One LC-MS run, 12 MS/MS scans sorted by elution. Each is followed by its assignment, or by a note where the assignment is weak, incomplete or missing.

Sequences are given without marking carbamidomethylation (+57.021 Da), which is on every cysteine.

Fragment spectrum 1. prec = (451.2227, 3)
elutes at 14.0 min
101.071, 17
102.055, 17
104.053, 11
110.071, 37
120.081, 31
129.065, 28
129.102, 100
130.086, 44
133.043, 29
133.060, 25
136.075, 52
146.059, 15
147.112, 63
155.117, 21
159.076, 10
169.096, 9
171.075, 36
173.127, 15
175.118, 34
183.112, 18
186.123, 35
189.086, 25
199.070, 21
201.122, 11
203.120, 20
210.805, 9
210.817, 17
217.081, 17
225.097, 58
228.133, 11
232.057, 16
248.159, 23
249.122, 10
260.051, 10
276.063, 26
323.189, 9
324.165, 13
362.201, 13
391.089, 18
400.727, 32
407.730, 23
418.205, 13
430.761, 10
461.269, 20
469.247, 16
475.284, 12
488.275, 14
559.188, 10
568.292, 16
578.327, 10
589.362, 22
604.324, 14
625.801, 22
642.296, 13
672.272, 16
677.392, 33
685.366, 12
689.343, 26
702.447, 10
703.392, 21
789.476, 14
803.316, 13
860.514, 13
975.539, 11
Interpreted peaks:
mz,ion
147.112,y1 +K
248.159,y2 +T
362.201,y3 +N
461.269,y4 +V
589.362,y5 +K
702.447,y6 +I
789.476,y7 +S
860.514,y8 +A
430.761,y8++
975.539,y9 +D
488.275,y9++
568.292,y10++ +C
625.801,y11++ +D
217.081,b2 +TD
129.102,y1-H2O
130.086,y1-NH3
199.070,b2-H2O
189.086,a2
391.089,int. DCD
133.043,imm C(cam)
ID: TDCDASIKVNTK
Conf.: high

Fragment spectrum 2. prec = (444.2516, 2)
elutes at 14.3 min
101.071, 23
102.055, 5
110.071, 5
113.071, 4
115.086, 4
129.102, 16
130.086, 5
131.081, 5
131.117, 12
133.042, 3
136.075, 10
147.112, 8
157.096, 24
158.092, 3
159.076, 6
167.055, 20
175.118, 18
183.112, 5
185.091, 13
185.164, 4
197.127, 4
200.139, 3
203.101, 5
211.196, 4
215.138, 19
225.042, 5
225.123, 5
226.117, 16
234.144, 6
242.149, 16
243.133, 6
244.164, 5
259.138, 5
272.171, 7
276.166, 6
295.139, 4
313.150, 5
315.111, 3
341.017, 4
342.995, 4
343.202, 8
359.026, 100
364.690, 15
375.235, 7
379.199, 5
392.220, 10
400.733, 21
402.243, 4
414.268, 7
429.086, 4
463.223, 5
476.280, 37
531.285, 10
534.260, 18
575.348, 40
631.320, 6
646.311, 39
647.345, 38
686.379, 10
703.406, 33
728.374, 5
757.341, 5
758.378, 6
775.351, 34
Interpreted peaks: none made
ID: none found

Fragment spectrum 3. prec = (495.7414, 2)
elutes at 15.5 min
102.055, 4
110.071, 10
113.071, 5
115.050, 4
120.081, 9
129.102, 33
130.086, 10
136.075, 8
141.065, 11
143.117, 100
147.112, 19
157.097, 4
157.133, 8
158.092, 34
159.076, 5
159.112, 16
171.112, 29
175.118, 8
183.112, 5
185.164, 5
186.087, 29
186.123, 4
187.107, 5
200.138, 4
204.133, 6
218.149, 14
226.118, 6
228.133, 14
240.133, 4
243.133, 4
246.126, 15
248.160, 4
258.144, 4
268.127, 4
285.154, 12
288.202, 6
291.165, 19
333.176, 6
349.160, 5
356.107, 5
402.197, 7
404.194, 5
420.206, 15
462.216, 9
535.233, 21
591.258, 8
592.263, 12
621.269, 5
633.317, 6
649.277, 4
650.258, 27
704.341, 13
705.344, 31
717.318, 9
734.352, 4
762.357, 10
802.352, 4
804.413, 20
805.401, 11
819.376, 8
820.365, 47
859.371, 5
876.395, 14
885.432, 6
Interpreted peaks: none made
ID: unidentified

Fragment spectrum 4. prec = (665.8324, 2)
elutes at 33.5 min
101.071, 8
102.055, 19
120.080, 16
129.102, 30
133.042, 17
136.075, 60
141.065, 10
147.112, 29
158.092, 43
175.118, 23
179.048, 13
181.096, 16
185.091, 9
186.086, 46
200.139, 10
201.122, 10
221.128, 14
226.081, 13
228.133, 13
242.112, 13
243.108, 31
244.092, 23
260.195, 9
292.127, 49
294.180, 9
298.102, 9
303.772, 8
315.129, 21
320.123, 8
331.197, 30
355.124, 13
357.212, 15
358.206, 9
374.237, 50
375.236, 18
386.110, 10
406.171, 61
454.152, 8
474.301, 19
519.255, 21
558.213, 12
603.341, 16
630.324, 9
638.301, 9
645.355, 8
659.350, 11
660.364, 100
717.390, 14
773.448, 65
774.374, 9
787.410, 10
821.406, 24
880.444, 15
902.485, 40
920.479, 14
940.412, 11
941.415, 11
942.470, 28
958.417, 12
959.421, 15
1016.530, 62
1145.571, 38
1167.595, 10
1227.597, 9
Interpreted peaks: none made
ID: none found

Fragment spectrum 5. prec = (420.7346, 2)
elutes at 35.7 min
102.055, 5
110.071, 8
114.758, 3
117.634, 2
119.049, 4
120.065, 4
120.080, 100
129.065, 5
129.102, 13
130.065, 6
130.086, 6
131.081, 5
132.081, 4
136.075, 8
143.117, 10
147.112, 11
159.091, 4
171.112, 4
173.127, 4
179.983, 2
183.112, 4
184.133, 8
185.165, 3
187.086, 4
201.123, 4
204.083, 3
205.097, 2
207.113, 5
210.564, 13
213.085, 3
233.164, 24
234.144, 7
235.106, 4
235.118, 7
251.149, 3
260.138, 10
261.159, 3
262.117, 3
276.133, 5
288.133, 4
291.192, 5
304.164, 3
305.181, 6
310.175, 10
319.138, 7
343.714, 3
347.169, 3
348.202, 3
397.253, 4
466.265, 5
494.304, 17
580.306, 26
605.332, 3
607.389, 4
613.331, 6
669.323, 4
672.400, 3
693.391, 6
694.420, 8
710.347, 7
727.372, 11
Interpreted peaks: none made
ID: unassigned

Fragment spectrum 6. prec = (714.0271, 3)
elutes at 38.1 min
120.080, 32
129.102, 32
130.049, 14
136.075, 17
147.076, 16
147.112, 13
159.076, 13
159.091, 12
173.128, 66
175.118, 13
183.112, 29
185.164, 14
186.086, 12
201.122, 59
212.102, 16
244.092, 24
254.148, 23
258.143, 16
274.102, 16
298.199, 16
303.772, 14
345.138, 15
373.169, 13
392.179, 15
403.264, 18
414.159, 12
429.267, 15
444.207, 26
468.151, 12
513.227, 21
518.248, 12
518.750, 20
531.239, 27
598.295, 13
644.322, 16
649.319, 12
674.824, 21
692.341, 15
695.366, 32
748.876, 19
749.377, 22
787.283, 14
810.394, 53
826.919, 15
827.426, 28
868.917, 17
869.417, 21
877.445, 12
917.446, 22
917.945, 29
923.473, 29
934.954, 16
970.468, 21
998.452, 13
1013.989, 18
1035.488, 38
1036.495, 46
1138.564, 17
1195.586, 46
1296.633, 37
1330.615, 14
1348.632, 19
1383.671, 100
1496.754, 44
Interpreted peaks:
mz,ion
147.112,y1 +K
403.264,y4 +AGK
695.366,y6 +YE
810.394,y7 +D
923.473,y8 +I
1138.564,y10 +SQ
1195.586,y11 +G
598.295,y11++
1296.633,y12 +T
1383.671,y13 +S
692.341,y13++
1496.754,y14 +I
748.876,y14++
826.919,y16++ +GV
877.445,y17++ +T
934.954,y18++ +D
970.468,y19++ +A
1013.989,y20++ +S
201.122,b2 +IS
644.322,b7
129.102,y1-H2O
258.143,y5-NH3++
868.917,y17-NH3++
183.112,b2-H2O
254.148,b3-H2O
173.128,a2
159.076,int. SA
274.102,int. SAD
345.138,int. ADTG
373.169,int. DTGV
392.179,int. IDY
444.207,int. SQID
136.075,imm Y
749.377,y14++ isotope
827.426,y16++ isotope
869.417,y17-NH3++ isotope
ID: ISADTGVISTGSQIDYEAGKK
Conf.: fairly high

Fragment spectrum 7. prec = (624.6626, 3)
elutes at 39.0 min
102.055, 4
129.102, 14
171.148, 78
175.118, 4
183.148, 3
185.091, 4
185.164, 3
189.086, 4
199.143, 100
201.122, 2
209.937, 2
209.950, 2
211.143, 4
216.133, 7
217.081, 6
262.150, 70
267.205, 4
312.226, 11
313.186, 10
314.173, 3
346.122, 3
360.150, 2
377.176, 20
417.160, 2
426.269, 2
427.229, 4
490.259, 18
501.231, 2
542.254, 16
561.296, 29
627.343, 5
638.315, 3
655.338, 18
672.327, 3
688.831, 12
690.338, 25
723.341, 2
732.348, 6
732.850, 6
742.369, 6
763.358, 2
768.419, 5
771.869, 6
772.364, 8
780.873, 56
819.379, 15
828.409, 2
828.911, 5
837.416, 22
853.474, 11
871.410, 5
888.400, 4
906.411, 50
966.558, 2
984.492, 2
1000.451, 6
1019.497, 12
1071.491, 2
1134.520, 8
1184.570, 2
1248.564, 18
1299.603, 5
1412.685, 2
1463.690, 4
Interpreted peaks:
mz,ion
175.118,y1 +R
216.133,b2 +SK
313.186,b3 +P
102.055,imm E
ID: SKPSDDQKNLWELRR
Conf.: very low

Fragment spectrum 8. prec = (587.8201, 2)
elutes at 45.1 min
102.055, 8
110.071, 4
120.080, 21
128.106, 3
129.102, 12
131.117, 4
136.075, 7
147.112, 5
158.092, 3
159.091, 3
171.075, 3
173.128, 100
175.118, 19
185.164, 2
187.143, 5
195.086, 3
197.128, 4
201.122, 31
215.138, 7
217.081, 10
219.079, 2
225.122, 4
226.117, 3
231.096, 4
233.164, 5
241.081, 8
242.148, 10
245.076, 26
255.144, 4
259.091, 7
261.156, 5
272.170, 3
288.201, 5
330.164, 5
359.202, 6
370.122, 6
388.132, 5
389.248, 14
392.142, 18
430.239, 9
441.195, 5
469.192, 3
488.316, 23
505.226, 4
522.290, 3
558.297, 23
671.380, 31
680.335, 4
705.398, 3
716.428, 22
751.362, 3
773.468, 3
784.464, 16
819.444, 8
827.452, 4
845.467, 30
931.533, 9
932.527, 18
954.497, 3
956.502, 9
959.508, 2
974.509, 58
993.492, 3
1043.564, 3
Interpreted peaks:
mz,ion
175.118,y1 +R
288.201,y2 +L
389.248,y3 +T
488.316,y4 +V
716.428,y6 +EV
845.467,y7 +E
974.509,y8 +E
201.122,b2 +SI
330.164,b3 +E
158.092,y1-NH3
827.452,y7-H2O
956.502,y8-H2O
441.195,b4-H2O
173.128,a2
187.143,int. TL-CO
197.128,int. TL-H2O
215.138,int. TL
231.096,int. EE-CO
241.081,int. EE-H2O
259.091,int. EE
370.122,int. EEE-H2O
388.132,int. EEE
102.055,imm E
ID: SIEEEVVTLR
Conf.: fairly high
Probable second peptide in the scan: DEFLIQASPR/2 at m/z 588.31, with b2 245.076, y2 272.170, y3 359.202, b3 392.142, y4 430.239, b4 505.226, y5 558.297, y6 671.380, y7 784.464, y8 931.533

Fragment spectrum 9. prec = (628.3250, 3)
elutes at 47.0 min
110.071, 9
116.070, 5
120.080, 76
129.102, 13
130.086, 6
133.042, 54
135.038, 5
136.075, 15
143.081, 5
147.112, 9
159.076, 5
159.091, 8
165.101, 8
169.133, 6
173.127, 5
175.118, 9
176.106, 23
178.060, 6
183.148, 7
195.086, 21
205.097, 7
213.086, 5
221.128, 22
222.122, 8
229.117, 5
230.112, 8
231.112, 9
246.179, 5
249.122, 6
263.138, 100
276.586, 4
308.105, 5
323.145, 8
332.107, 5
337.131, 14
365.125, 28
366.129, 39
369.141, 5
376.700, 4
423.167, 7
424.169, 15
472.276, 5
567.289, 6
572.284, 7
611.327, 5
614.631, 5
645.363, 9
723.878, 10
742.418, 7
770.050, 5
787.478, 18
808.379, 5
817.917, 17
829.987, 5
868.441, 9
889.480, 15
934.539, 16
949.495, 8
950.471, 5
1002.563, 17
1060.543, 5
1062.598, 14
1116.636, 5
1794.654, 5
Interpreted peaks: none made
ID: unassigned

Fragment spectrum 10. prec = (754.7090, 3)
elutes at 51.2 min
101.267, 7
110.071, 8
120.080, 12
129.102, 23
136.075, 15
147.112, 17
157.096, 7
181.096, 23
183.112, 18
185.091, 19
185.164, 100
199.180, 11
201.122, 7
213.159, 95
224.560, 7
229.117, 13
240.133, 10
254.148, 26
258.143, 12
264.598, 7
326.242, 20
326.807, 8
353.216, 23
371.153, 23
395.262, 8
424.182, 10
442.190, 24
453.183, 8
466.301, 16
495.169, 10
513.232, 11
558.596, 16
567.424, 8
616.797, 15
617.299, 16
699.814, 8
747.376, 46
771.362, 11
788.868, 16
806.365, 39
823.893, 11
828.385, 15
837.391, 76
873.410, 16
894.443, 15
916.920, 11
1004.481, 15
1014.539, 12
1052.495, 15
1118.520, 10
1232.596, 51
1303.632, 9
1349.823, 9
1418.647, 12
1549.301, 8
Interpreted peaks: none made
ID: none found

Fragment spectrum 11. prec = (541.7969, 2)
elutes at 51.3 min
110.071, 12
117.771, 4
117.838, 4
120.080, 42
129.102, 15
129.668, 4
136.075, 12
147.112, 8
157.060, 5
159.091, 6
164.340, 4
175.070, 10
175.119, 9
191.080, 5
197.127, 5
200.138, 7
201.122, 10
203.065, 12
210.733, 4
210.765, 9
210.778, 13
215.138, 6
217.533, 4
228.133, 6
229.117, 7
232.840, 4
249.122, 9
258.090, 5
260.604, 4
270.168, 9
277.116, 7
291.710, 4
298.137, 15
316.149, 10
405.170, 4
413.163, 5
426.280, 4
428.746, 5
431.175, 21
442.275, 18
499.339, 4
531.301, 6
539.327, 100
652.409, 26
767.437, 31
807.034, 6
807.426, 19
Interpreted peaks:
mz,ion
175.119,y1 +R
442.275,y4 +PIG
539.327,y5 +P
270.168,y5++
652.409,y6 +L
767.437,y7 +D
203.065,b2 +DS
316.149,b3 +L
431.175,b4 +D
298.137,b3-H2O
413.163,b4-H2O
175.070,a2
201.122,int. SL
229.117,int. LD
ID: DSLDLPPIGR
Conf.: high

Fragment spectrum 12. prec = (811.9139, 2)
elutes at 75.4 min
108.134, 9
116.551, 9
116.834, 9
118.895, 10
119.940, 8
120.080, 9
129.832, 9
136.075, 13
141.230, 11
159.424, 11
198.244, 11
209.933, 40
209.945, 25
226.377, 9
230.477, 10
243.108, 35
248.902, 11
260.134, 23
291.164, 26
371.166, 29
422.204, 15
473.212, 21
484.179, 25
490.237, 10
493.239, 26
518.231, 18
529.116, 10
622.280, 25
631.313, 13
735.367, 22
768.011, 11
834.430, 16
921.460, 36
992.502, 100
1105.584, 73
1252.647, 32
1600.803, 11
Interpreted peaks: none made
ID: none found

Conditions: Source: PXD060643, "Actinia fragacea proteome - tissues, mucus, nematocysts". Sample: Actinia fragacea. Protease for the digest: trypsin. Spectra from Q Exactive HF.